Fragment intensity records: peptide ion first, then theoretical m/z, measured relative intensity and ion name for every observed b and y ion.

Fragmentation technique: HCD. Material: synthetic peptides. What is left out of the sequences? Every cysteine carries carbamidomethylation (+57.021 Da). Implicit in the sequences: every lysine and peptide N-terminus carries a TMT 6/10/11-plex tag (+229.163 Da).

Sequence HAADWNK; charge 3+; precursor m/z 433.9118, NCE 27
184.118=3% (b1^2)
219.637=17% (b2^2)
245.663=3% (y2^2)
255.155=17% (b3^2)
312.669=66% (b4^2)
338.703=11% (y3^2)
367.229=18% (b1)
376.276=68% (y1)
405.708=25% (b5^2)
438.266=19% (b2)
462.730=11% (b6^2)
490.319=100% (y2)
509.303=25% (b3)
624.330=86% (b4)
676.398=20% (y3)
791.425=14% (y4)
810.410=6% (b5)

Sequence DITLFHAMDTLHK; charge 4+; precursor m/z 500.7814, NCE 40
257.171=50% (y2^2)
313.713=3% (y3^2)
345.197=22% (b1)
376.276=100% (y1)
394.548=3% (y8^3)
421.750=3% (y5^2)
458.281=34% (b2)
478.774=20% (b6^2)
487.271=4% (y6^2)
513.335=57% (y2)
514.292=8% (b7^2)
522.789=7% (y7^2)
559.329=54% (b3)
591.319=7% (y8^2)
626.419=11% (y3)
637.326=12% (b9^2)
672.413=51% (b4)
727.466=7% (y4)
819.481=41% (b5)
842.493=7% (y5)
973.534=7% (y6)
1044.571=5% (y7)

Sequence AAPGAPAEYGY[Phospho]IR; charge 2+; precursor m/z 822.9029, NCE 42
175.119=30% (y1)
288.203=5% (y2)
301.207=100% (b1)
372.244=54% (b2)
469.297=2% (b3)
526.319=14% (b4)
531.233=2% (y3)
588.254=6% (y4)
597.356=23% (b5)
751.317=14% (y5)
765.446=3% (b7)
880.360=2% (y6)
894.488=5% (b8)
951.397=4% (y7)
1048.450=11% (y8)
1114.573=1% (b10)
1119.487=2% (y9)
1176.509=6% (y10)
1273.561=8% (y11)

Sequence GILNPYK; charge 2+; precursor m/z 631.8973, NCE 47
287.192=100% (b1)
376.276=51% (y1)
400.276=81% (b2)
513.360=33% (b3)
539.339=13% (y2)
627.403=42% (b4)
636.392=38% (y3)
724.456=3% (b5)
750.435=5% (y4)

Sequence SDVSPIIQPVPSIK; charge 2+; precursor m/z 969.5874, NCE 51
317.202=13% (b1)
376.276=15% (y1)
432.229=100% (b2)
489.360=4% (y2)
531.298=16% (b3)
576.392=3% (y3)
618.330=19% (b4)
673.445=7% (y4)
715.382=5% (b5)
828.466=5% (b6)

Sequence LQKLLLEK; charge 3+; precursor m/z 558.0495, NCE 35
471.331=67% (b4^2)
527.873=100% (b5^2)
584.415=33% (b6^2)
618.402=67% (y3)
665.447=33% (y7^2)

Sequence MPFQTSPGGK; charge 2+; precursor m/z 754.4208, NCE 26
361.211=100% (b1)
376.276=5% (y1)
433.297=3% (y2)
452.258=1% (y7^2)
458.263=2% (b2)
490.319=3% (y3)
574.319=29% (y9^2)
587.371=52% (y4)
605.332=7% (b3)
674.403=24% (y5)
733.390=15% (b4)
775.451=25% (y6)
834.438=11% (b5)
903.510=10% (y7)
921.470=18% (b6)
1050.578=5% (y8)
1075.544=2% (b8)
1132.566=2% (b9)
1147.631=99% (y9)

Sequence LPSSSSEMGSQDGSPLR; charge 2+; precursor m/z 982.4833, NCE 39
175.119=25% (y1)
343.254=75% (b1)
385.256=11% (y3)
529.309=100% (y5)
614.371=7% (b4)
644.336=8% (y6)
811.360=6% (y16^2)
916.448=7% (y9)
917.478=15% (b7)
1047.489=16% (y10)
1048.518=4% (b8)
1105.540=4% (b9)
1176.531=6% (y11)
1192.572=5% (b10)
1263.563=6% (y12)
1350.595=7% (y13)
1435.657=9% (b12)
1524.659=5% (y15)
1579.711=5% (b14)
1621.712=36% (y16)

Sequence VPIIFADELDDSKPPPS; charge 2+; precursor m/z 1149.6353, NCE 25
203.103=3% (y2)
300.155=8% (y3)
329.239=54% (b1)
397.208=100% (y4)
539.375=4% (b3)
652.460=8% (b4)
754.466=3% (y5)
799.528=4% (b5)
841.498=16% (y6)
870.565=3% (b6)
951.535=54% (b13^2)
956.525=8% (y7)
985.592=7% (b7)
1000.061=13% (b14^2)
1048.588=3% (b15^2)
1071.552=3% (y8)
1114.635=2% (b8)
1184.636=2% (y9)
1227.719=1% (b9)
1313.679=2% (y10)
1342.746=3% (b10)
1457.773=4% (b11)
1902.062=3% (b13)
1970.032=1% (y16)

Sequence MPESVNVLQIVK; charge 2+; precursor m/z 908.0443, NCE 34
361.211=100% (b1)
376.276=49% (y1)
458.263=2% (b2)
475.344=32% (y2)
587.306=13% (b3)
588.428=20% (y3)
674.338=10% (b4)
716.487=19% (y4)
727.943=11% (y11^2)
773.406=10% (b5)
829.571=22% (y5)
887.449=15% (b6)
928.639=6% (y6)
986.518=14% (b7)
1042.682=11% (y7)
1099.602=10% (b8)
1141.751=3% (y8)
1227.661=10% (b9)
1340.745=8% (b10)
1357.825=1% (y10)
1439.813=6% (b11)
1454.878=30% (y11)